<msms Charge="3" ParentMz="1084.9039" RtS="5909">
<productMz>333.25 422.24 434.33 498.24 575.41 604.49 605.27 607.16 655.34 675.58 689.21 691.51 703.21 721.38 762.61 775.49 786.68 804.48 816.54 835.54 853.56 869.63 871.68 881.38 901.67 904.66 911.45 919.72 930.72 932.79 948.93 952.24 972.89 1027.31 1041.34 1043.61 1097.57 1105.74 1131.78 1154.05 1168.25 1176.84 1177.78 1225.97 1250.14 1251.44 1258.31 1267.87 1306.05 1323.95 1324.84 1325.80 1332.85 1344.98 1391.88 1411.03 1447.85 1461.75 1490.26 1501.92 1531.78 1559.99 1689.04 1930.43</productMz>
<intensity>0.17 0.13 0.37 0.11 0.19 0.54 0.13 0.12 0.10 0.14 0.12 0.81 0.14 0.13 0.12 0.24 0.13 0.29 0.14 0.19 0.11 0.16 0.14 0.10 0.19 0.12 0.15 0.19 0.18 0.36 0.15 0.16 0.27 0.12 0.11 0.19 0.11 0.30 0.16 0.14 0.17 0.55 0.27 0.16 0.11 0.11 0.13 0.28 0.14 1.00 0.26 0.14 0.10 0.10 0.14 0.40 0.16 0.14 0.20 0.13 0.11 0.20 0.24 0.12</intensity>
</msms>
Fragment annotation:
ion	m/z
y25 2+	1323.95
y7	691.51
y12	1176.84
y6	604.49
y4	434.33
y18 2+	932.79
y11	1105.74
y8	804.48
y12 13C	1177.78
b15	1689.04
b14	1559.99
b7	835.54
y9	919.72
y9-H2O	901.67
b9-H2O	1043.61
y3	333.25
y24-H2O 2+	1258.31
y8-H2O	786.68
b25-H2O 2+	1344.98
Assignment: SNYELIDILSQLGIEKIFADADLSGITGTR [0.99]
Chemical formula: C144H234N36O49
Theoretical neutral mass: 3251.6925 Da
Share of listed intensity explained: 48%
Backbone bonds with an ion: 13 of 29
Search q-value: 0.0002
Measured neutral mass: 3251.690 Da

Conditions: Sample species: Ovis aries. The peptides result from digestion with trypsin. Analysis was carried out on LTQ Orbitrap Velos. Expect fragment mass errors of up to 0.5 m/z.